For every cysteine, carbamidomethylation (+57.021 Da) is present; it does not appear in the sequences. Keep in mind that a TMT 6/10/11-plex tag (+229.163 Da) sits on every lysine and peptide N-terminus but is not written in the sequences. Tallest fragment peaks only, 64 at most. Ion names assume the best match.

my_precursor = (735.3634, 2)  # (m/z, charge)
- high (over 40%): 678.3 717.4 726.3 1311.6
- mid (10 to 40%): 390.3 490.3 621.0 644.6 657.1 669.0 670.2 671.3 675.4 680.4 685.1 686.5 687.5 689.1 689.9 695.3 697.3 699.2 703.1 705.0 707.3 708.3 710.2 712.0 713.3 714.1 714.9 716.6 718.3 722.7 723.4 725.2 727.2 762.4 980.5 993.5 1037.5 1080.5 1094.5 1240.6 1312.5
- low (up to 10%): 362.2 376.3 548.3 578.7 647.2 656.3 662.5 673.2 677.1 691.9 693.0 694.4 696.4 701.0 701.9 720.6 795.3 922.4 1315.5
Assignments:
* 376.3 = y1 +K
* 490.3 = y3 +GG
* 675.4 = y5 +GQ
* 762.4 = y6 +S
* 922.4 = y7 +C
* 993.5 = y8 +A
* 1080.5 = y9 +S
* 390.3 = b1 +C
* 548.3 = b3 +SA
* 708.3 = b4 +C
* 795.3 = b5 +S
* 980.5 = b7 +GQ
* 1037.5 = b8 +G
* 1094.5 = b9 +G
* 362.2 = a1
* 726.3 = precursor-H2O++
Interpretation: CSACSGQGGK, probability 0.99
Modified residues: only the fixed ones
Elemental formula: C52[13C]8H102N16[15N]2O20S2
Monoisotopic mass: 1468.7168 Da
Precursor mass error: -3.1 ppm
Explained intensity: 28%
Cleavages seen: 8 of 9
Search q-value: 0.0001
Protein: DnaJ homolog subfamily A member 2 (Dnaja2, O35824)
Taxon: Rattus norvegicus

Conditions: The specimen is from Rattus norvegicus. Experimental condition: strain: Han Wistar (RjHan:WI); time: 12 weeks on diet; diet: CDAA and CSAA animals mixed in one TMT plex. Cleaved with trypsin. Fragmentation was carried out by CID, with Orbitrap Fusion Lumos as the instrument. Fragment m/z values are accurate only to about 0.5.